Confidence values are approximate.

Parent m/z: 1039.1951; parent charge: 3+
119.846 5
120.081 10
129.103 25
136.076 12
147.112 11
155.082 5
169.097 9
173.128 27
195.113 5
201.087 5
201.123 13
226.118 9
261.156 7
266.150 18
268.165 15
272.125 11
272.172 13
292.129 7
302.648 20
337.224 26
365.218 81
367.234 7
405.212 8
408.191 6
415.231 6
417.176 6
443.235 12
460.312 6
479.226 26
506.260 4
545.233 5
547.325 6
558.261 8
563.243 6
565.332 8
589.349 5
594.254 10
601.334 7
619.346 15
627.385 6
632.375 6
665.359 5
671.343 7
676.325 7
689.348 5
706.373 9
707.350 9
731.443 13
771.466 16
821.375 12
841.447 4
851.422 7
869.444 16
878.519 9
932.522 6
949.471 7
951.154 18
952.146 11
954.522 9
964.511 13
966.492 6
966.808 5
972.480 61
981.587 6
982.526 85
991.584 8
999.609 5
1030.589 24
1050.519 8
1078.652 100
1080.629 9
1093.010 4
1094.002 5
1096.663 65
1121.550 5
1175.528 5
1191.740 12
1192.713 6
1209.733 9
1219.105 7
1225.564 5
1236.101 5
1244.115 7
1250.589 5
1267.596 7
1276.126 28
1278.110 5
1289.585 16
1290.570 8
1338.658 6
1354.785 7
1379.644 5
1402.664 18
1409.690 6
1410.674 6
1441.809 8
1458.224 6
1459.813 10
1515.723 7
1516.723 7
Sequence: TVPPAVPGIVFLSGGQSEEEATKNLDAM(+15.99)NK, probability 99%
Molecular formula: C135H219N35O47S
Calculated monoisotopic mass: 3114.5543 Da
Precursor mass error: +2.9 ppm
Explained intensity: 25%
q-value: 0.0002
Organism: Brachypodium distachyon
Identified fragments:
120.081: Imm-F
129.103: y1-H2O
147.112: y1
173.128: a2
201.123: b2
261.156: y2
408.191: y3
415.231: y4-CH4SO
479.226: y4
547.325: b6-H2O
565.332: b6
594.254: y5
821.375: y7
949.471: y8
972.480: y28+++
1050.519: y9
1093.010: y20++
1121.550: y10
1244.115: y24-CH4SO++
1250.589: y11
1267.596: y24-NH3++
1276.126: y24++
1379.644: y12
1409.690: y27++
1458.224: y28++
Likely interfering peptide: EAAYQIINDELM(+15.99)LDGNPR (2+), giving b2 201.087, b3 272.125, y2 272.172, y4 443.235, y5 558.261, b5 563.243, y6 671.343, b6 676.325, y10 1175.528, y12 1402.664

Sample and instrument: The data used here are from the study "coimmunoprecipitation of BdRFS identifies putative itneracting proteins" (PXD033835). Species of origin: Brachypodium distachyon. Experimental condition: material: leaf; health: healthy; extract: co-immunoprecipitation eluate, in-gel trypsin digest. Peptides were produced with trypsin as the protease. Instrument: Q Exactive HF, HCD.